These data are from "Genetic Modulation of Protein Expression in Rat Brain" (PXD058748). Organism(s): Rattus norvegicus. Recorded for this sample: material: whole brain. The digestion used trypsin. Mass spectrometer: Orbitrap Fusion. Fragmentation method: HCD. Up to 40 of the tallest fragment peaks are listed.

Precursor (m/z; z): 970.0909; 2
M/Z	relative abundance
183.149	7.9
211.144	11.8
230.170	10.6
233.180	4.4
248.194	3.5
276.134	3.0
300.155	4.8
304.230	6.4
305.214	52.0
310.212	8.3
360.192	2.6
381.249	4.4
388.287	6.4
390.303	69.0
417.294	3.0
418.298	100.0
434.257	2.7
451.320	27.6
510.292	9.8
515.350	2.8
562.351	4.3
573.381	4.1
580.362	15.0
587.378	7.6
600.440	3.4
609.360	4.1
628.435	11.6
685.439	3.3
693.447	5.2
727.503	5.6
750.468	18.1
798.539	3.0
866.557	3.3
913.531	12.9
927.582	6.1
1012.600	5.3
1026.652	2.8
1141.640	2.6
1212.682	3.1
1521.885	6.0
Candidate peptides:
- (tmtpro)-IPLVAEVYGIEK(tmtpro) - 0.99
Modifications: a TMTpro tag on the N-terminus and a TMTpro tag on K12 | Calculated mass: 1938.1687 Da | Mass error: -0.7 ppm | Bond coverage: 11 of 11 | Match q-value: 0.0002 | Organism: Rattus norvegicus | Order taken from the database: none
Ion assignments:
451.320 y(1)
580.362 y(2)
693.447 y(3)
750.468 y(4)
913.531 y(5)
1012.600 y(6)
1141.640 y(7)
1212.682 y(8)
1521.885 y(11)
418.298 b(1)
515.350 b(2)
628.435 b(3)
727.503 b(4)
798.539 b(5)
927.582 b(6)
1026.652 b(7)
562.351 y(2)-H2O
390.303 a(1)
600.440 a(3)
183.149 PL-CO internal
211.144 PL internal
300.155 VAE internal
310.212 PLV internal
381.249 PLVA internal
510.292 PLVAE internal
609.360 PLVAEV internal
305.214 cleaved tag